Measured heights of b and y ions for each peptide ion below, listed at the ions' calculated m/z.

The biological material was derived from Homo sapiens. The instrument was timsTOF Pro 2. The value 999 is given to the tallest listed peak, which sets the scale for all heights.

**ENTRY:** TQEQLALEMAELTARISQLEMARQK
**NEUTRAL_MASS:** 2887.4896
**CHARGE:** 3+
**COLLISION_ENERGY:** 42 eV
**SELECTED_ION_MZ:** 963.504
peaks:
(230.114,331) = b2
(275.171,216) = y2
(359.156,334) = b3
(438.242,272) = y7^2+
(487.215,668) = b4
(502.310,80) = y4
(600.299,447) = b5
(633.350,234) = y5
(671.336,624) = b6
(680.380,313) = y11^2+
(762.393,262) = y6
(766.422,244) = y13^2+
(784.420,329) = b7
(822.964,316) = y14^2+
(843.430,121) = b15^2+
(875.477,28) = y7
(887.486,239) = y15^2+
(913.463,234) = b8
(923.004,396) = y16^2+
(943.488,244) = b17^2+
(988.524,249) = y17^2+
(1003.535,262) = y8
(1044.503,144) = b9
(1053.046,434) = y18^2+
(1064.059,157) = b19^2+
(1090.567,105) = y9
(1109.588,634) = y19^2+
(1115.540,28) = b10
(1145.106,999) = y20^2+
(1201.648,388) = y21^2+
(1203.651,319) = y10
(1265.678,275) = y22^2+
(1330.199,588) = y23^2+
(1357.667,177) = b12

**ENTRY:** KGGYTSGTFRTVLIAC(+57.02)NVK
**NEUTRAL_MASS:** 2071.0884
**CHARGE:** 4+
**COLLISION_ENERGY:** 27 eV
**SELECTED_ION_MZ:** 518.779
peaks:
(260.631,386) = y4^2+
(360.224,450) = y3
(520.255,417) = y4
(578.791,513) = b11^2+
(591.292,999) = y5
(594.288,72) = b6
(628.325,918) = b12^2+
(651.310,232) = b7
(660.876,465) = y11^2+
(684.867,649) = b13^2+
(704.376,429) = y6
(711.400,284) = y12^2+
(739.911,220) = y13^2+
(741.409,287) = b14^2+
(783.427,401) = y14^2+
(817.460,326) = y7
(916.528,85) = y8
(1055.527,245) = b10

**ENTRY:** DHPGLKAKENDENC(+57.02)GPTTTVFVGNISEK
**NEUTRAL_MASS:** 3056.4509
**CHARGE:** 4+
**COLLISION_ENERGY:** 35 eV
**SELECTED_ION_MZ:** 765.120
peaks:
(253.093,490) = b2
(363.187,486) = y3
(424.243,307) = b8^2+
(447.240,558) = y8^2+
(476.271,711) = y4
(496.774,288) = y9^2+
(520.251,266) = b5
(590.314,333) = y5
(647.336,924) = y6
(648.346,397) = y12^2+
(648.346,109) = b6
(667.820,165) = b12^2+
(746.404,789) = y7
(804.857,296) = b14^2+
(833.368,756) = b15^2+
(893.473,999) = y8
(932.418,393) = b17^2+
(982.942,310) = b18^2+
(992.541,853) = y9
(1033.466,438) = b19^2+
(1083.000,370) = b20^2+
(1093.589,468) = y10
(1156.534,621) = b21^2+
(1194.636,127) = y11
(1206.068,318) = b22^2+
(1295.684,90) = y12

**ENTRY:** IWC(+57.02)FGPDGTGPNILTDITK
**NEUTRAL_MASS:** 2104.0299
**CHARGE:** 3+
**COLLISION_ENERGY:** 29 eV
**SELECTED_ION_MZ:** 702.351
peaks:
(300.171,527) = b2
(361.245,58) = y3
(402.247,347) = y7^2+
(460.201,504) = b3
(476.271,185) = y4
(507.795,999) = y9^2+
(536.306,614) = y10^2+
(577.319,208) = y5
(586.830,398) = y11^2+
(607.270,215) = b4
(664.291,231) = b5
(690.403,819) = y6
(721.380,360) = y14^2+
(749.891,238) = y15^2+
(761.344,137) = b6
(803.487,165) = y7
(823.425,177) = y16^2+
(876.371,215) = b7
(903.441,426) = y17^2+
(917.530,84) = y8
(933.392,210) = b8
(996.480,355) = y18^2+
(1014.583,350) = y9
(1034.440,127) = b9
(1071.604,431) = y10
(1091.462,238) = b10
(1172.652,195) = y11
(1229.674,117) = y12
(1302.557,150) = b12
(1344.701,122) = y13
(1415.641,96) = b13

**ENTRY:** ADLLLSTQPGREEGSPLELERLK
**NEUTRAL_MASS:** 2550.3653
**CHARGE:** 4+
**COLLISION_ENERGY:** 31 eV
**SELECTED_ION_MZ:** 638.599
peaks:
(300.155,999) = b3
(413.239,54) = b4
(416.298,319) = y3
(499.306,641) = y8^2+
(526.324,549) = b5
(542.822,382) = y9^2+
(545.341,188) = y4
(571.332,319) = y10^2+
(613.356,155) = b6
(641.344,516) = b12^2+
(658.425,280) = y5
(714.403,447) = b7
(777.892,182) = b15^2+
(787.467,400) = y6
(806.936,155) = y14^2+
(842.462,143) = b8
(855.463,856) = y15^2+
(900.551,95) = y7
(919.492,72) = y16^2+
(970.016,250) = y17^2+
(997.604,322) = y8
(1013.532,647) = y18^2+
(1070.074,304) = y19^2+
(1084.636,322) = y9
(1126.616,644) = y20^2+
(1141.658,197) = y10

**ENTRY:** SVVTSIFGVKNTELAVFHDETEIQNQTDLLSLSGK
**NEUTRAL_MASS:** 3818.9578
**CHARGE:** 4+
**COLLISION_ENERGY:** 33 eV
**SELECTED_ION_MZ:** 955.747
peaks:
(291.166,982) = y3
(491.282,391) = y5
(588.317,776) = y11^2+
(604.366,843) = y6
(652.346,491) = y12^2+
(681.867,625) = b13^2+
(708.888,541) = y13^2+
(717.451,218) = y7
(738.409,754) = b14^2+
(823.462,391) = b16^2+
(832.477,737) = y8
(933.525,519) = y9
(945.968,524) = y17^2+
(1061.584,424) = y10
(1087.560,910) = b20^2+
(1137.566,240) = y20^2+
(1175.627,218) = y11
(1202.605,67) = b22^2+
(1259.147,793) = b23^2+
(1303.685,301) = y12
(1323.177,553) = b24^2+
(1380.198,999) = b25^2+

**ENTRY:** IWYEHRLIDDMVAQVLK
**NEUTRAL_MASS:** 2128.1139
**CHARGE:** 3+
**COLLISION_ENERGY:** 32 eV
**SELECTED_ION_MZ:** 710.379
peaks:
(260.197,54) = y2
(279.684,85) = y5^2+
(300.171,271) = b2
(359.265,119) = y3
(394.739,65) = y7^2+
(443.222,43) = b6^2+
(463.234,55) = b3
(487.324,97) = y4
(499.764,160) = b7^2+
(509.766,56) = y9^2+
(556.306,170) = b8^2+
(558.361,74) = y5
(592.277,65) = b4
(613.819,160) = b9^2+
(622.850,38) = y11^2+
(657.429,110) = y6
(671.333,177) = b10^2+
(700.900,80) = y12^2+
(729.336,55) = b5
(736.853,119) = b11^2+
(769.430,178) = y13^2+
(786.387,151) = b12^2+
(788.470,49) = y7
(821.906,46) = b13^2+
(833.951,147) = y14^2+
(885.437,18) = b6
(885.935,162) = b14^2+
(903.497,87) = y8
(915.483,999) = y15^2+
(935.469,45) = b15^2+
(992.011,68) = b16^2+
(998.521,11) = b7
(1008.522,245) = y16^2+
(1018.524,239) = y9
(1111.605,14) = b8
(1131.608,46) = y10
(1226.632,32) = b9
(1244.692,69) = y11
(1472.699,33) = b11

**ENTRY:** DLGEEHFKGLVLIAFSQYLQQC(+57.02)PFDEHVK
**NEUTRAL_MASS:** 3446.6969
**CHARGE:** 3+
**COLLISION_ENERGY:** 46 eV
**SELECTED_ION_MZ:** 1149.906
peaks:
(512.283,422) = y4
(627.310,244) = y5
(681.284,450) = b6
(871.431,294) = y7
(889.912,494) = y14^2+
(1225.621,999) = b11
(1289.144,383) = b22^2+
(1338.705,178) = b12
(1400.663,316) = y11
(1451.789,350) = b13

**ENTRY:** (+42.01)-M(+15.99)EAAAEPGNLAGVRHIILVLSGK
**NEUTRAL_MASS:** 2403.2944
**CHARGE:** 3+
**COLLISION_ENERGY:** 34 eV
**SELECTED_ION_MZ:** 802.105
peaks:
(319.096,602) = b2
(390.133,968) = b3
(461.170,800) = b4
(532.207,565) = b5
(616.403,571) = y6
(646.414,149) = y12^2+
(661.250,391) = b6
(681.933,751) = y13^2+
(738.475,949) = y14^2+
(872.533,993) = y17^2+
(937.055,794) = y18^2+
(972.573,664) = y19^2+
(1008.092,999) = y20^2+
(1042.451,56) = b10
(1043.610,354) = y21^2+
(1108.131,627) = y22^2+